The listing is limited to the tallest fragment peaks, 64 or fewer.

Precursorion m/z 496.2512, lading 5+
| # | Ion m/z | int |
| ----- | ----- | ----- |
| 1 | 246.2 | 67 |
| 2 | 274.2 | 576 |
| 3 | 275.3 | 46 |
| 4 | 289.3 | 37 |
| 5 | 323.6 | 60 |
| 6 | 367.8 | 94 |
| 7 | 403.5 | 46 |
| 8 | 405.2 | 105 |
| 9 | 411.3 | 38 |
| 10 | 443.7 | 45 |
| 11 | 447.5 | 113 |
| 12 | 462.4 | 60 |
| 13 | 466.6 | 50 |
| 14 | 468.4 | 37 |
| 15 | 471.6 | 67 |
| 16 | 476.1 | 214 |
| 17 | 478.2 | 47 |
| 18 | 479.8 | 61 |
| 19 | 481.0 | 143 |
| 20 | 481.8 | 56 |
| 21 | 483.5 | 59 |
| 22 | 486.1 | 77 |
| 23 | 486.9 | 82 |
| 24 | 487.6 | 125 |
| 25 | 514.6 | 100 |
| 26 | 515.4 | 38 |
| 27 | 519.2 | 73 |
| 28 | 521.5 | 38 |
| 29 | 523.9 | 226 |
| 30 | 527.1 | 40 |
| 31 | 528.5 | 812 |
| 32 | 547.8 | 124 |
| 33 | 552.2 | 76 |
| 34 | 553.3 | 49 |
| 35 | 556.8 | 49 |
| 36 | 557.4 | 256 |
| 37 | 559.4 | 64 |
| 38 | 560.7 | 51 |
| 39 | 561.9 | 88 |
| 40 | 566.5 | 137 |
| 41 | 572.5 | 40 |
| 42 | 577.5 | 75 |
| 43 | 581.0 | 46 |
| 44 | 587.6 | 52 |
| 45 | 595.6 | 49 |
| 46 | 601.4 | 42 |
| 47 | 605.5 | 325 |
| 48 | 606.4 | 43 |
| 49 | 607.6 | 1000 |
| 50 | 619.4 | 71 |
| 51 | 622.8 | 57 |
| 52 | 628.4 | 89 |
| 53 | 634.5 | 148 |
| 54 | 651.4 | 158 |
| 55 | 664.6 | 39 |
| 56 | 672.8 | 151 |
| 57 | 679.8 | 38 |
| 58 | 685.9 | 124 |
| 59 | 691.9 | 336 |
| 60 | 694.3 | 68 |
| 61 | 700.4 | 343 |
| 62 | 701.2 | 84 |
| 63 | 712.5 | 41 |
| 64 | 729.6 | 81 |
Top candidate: SFRLDGFHPDEVKVSVSDGMVR (confident, 99%)
Modifications: none
Molecular formula: C108H169N31O34S
Mass error: +1.1 ppm
Intensity explained: 26%
Backbone bonds with an ion: 8 of 21
Neutral mass: 2476.220 Da
Order not fixed by the main ion series: S1-D5, G6-H8, P9-E11, V12-V16, V21-R22
Ions assigned: 274.2 = y2; 691.9 = b19+++ or b12-H2O++; 605.5 = b16+++; 651.4 = b11++; 672.8 = b18+++; 634.5 = b17+++; 481.0 = b8++; 405.2 = y3; 619.4 = b5; 462.4 = y4

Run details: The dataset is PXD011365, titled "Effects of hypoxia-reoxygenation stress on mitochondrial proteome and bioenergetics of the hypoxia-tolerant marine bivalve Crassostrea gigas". Organism: Magallana gigas. Sample details: material: gill mitochondria. Digest: trypsin. The data were collected using CID fragmentation. Fragment m/z values are accurate only to about 0.5.